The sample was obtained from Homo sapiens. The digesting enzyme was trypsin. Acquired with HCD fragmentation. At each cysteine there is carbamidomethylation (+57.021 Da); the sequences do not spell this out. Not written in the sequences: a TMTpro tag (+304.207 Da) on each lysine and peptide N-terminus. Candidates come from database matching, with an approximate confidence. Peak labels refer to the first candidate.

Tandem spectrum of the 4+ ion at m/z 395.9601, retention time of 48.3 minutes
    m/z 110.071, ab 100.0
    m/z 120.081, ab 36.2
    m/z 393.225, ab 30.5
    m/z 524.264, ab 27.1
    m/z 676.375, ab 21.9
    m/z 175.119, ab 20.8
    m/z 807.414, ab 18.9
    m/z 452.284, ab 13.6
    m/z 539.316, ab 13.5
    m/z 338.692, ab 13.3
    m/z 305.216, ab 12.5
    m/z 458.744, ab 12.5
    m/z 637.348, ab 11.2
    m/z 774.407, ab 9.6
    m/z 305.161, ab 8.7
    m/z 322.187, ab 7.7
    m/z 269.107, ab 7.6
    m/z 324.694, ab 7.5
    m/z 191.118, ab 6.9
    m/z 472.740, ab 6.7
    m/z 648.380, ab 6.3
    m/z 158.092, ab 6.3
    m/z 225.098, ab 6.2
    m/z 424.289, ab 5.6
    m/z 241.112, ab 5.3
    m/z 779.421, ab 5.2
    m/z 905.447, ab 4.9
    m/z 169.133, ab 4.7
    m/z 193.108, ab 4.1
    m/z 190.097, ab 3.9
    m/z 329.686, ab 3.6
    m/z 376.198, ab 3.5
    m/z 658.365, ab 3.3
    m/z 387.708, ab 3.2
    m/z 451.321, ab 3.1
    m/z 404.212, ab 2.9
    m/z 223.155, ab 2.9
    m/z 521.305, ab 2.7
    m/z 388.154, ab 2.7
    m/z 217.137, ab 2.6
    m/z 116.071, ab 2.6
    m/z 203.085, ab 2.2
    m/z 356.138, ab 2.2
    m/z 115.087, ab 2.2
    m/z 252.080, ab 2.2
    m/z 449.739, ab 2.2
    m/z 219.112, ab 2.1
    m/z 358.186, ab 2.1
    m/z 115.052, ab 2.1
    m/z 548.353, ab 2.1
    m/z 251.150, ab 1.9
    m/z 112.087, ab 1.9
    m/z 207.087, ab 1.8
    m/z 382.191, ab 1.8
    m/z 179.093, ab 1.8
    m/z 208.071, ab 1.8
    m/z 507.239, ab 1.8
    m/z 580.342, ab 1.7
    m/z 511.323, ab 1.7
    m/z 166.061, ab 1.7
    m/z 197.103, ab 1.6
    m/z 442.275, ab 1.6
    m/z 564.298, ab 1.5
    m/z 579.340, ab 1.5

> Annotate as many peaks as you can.
175.119 → y1
322.187 → y2
393.225 → y3
524.264 → y4
637.348 → y5
774.407 → y6
387.708 → y6++
905.447 → y7
452.284 → b1
539.316 → b2
676.375 → b3
338.692 → b3++
807.414 → b4
404.212 → b4++
472.740 → b5++
158.092 → y1-NH3
305.161 → y2-NH3
376.198 → y3-NH3
507.239 → y4-NH3
521.305 → b2-H2O
658.365 → b3-H2O
329.686 → b3-H2O++
424.289 → a1
511.323 → a2
648.380 → a3
779.421 → a4
191.118 → AF-CO internal
197.103 → SH-CO internal
203.085 → MA internal
207.087 → SH-H2O internal
219.112 → AF internal
223.155 → HL-CO internal
225.098 → SH internal
241.112 → HM-CO internal
251.150 → HL internal
269.107 → HM internal
356.138 → SHM internal
382.191 → MHL internal
110.071 → immonium H
112.087 → immonium R-NH3
120.081 → immonium F
305.216 → whole tag

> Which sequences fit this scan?
FSHMHLMAFR
Confidence: confident, 99%

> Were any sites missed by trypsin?
None.